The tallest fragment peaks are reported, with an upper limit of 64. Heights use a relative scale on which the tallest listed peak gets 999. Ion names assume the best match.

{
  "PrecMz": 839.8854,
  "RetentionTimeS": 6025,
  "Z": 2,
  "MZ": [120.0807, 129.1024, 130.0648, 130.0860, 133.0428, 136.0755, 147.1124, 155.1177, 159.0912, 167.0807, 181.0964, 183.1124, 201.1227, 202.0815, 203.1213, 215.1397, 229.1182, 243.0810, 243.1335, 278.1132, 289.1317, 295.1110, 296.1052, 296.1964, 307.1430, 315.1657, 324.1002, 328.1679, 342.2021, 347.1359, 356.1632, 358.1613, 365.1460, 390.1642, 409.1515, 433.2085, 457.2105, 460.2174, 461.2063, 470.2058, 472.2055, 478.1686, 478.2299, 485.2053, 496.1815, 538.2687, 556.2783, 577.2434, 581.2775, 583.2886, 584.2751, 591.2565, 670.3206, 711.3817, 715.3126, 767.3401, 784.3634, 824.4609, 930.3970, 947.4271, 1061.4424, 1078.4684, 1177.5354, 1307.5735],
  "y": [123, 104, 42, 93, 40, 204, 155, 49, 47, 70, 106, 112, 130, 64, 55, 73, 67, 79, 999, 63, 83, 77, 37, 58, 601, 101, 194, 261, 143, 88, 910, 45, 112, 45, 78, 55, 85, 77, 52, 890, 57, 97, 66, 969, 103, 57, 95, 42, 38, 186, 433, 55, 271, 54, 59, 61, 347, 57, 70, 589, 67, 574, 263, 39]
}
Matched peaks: 129.1024 y1-H2O | 130.0860 y1-NH3 | 133.0428 C(cam) immonium | 136.0755 Y immonium | 147.1124 y1 | 183.1124 internal SI-H2O | 201.1227 internal SI | 202.0815 internal NS | 215.1397 internal LE-CO | 229.1182 internal EV | 243.0810 b2-NH3 | 243.1335 internal LE | 278.1132 internal YN | 289.1317 y2-H2O | 295.1110 internal MY | 296.1052 internal YC(cam)-CO | 307.1430 y2 | 315.1657 internal NSI | 324.1002 internal YC(cam) | 342.2021 internal LEV | 347.1359 internal YNS-H2O | 356.1632 b3-NH3 | 365.1460 internal YNS | 409.1515 internal MYN | 470.2058 y3 | 478.2299 internal YNSI | 485.2053 b4-NH3 | 496.1815 internal MYNS | 583.2886 y4 | 584.2751 b5-NH3 | 670.3206 y5 | 715.3126 b6-NH3 | 767.3401 y6-NH3 | 784.3634 y6 | 930.3970 y7-NH3 | 947.4271 y7 | 1061.4424 y8-NH3 | 1078.4684 y8 | 1177.5354 y9
Possible peptides: {"QMLEVMYNSIYC(cam)K": 0.99}
Mods: carbamidomethylation on C12 | Chemical formula: C73H115N17O22S3 | Cleavages seen: 9 of 12 | Source protein: Uncharacterized protein (JEQ12_011130, A0A6P3EQJ2) | Residues: 80-92 | Taxon: Ovis aries

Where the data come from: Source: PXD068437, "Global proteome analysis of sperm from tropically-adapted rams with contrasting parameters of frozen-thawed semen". The sample under study is from Ovis aries. Experimental condition: strain: hair sheep. The proteins had been digested by trypsin. The mass spectrometer used for acquisition was Q Exactive Plus.